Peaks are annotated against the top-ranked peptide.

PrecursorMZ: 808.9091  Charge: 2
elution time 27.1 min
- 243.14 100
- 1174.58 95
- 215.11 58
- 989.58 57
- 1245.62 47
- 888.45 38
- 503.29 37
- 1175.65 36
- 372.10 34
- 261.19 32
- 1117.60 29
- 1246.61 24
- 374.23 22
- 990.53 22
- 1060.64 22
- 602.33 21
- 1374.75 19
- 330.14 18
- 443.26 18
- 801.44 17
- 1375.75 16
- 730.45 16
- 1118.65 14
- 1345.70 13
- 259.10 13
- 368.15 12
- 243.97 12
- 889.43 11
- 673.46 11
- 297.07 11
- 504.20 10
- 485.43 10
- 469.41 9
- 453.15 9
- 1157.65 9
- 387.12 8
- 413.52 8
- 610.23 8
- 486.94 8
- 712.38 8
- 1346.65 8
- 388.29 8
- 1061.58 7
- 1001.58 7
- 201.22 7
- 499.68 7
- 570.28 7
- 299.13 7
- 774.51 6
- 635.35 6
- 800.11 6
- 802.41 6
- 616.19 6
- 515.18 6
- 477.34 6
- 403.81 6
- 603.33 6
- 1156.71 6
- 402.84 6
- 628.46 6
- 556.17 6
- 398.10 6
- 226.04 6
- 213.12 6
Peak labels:
ion	m/z
y2 +NK	261.19
y3 +L	374.23
y4 +E	503.29
y5 +V	602.33
y6 +Q	730.45
y7 +A	801.44
y8 +S	888.45
y9 +T	989.58
y10 +A	1060.64
y11 +G	1117.60
y12 +G	1174.58
y13 +A	1245.62
y14 +E	1374.75
b2 +LE	243.14
b3 +E	372.10
b4 +A	443.26
b7 +GGA	628.46
y6-H2O	712.38
y12-H2O	1156.71
y12-NH3	1157.65
b7-H2O	610.23
a2	215.11
p-H2O^2+	800.11
y4 isotope	504.20
y5 isotope	603.33
y7 isotope	802.41
y8 isotope	889.43
y9 isotope	990.53
y10 isotope	1061.58
y11 isotope	1118.65
y12 isotope	1175.65
y13 isotope	1246.61
y14 isotope	1375.75
ID: LEEAGGATSAQVELNK (99%)
Mods: none
Monoisotopic mass: 1615.8053 Da
Precursor error: -1.0 ppm
Intensity explained: 77%
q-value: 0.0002
From protein: Myosin-8 (MYH8, P13535)
Taxon: Homo sapiens
Measured neutral mass: 1615.804 Da

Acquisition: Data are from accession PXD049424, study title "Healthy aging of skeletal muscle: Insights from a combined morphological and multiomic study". This one is from Homo sapiens. Experimental condition: material: skeletal muscle biopsy; clinical group: healthy (no neuromuscular disorder); extract: whole tissue protein lysate, tryptic digest. Protease used: trypsin. Fragmentation by HCD; spectra measured on Orbitrap Fusion Lumos. Fragment tolerance: 0.5 m/z.